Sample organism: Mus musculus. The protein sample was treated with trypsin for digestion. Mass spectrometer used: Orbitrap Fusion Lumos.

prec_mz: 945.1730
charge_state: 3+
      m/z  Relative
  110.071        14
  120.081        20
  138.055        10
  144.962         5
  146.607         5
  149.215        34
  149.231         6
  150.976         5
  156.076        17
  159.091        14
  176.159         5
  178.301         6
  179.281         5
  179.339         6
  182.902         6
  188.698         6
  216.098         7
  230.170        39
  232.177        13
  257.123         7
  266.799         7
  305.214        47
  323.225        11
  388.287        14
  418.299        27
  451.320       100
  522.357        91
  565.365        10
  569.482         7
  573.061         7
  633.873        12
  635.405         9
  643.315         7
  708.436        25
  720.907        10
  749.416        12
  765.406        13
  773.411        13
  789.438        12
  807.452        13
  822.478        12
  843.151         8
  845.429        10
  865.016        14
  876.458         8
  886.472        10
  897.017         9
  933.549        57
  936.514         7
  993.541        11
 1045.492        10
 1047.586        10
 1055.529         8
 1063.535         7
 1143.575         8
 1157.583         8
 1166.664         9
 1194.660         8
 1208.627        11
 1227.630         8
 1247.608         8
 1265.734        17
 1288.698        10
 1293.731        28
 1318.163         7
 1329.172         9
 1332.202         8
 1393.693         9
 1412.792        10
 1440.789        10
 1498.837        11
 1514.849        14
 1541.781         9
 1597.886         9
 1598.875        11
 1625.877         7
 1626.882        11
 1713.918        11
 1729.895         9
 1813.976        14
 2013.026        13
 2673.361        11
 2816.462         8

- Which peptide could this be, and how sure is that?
  * [TMTpro]-IFRPDNFVFGQSGAGNNWAK[TMTpro] | 0.99

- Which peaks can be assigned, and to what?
  imm(F) 120.081; imm(W) 159.091; QS internal 216.098; whole tag 305.214; b1 418.299; y1 451.320; y2 522.357; b2 565.365; y3 708.436; b9 2+ 720.907; b10 2+ 749.416; y4 822.478; b13-H2O 2+ 876.458; b5 933.549; y5 936.514; y6 993.541; b6 1047.586; b17 2+ 1063.535; a7 1166.664; b7 1194.660; y9 1208.627; a8 1265.734; b8 1293.731; y11 1393.693; a9 1412.792; b9 1440.789; a11 1597.886; b11 1625.877; b11 isotope 1626.882

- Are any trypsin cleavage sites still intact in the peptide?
  No, none.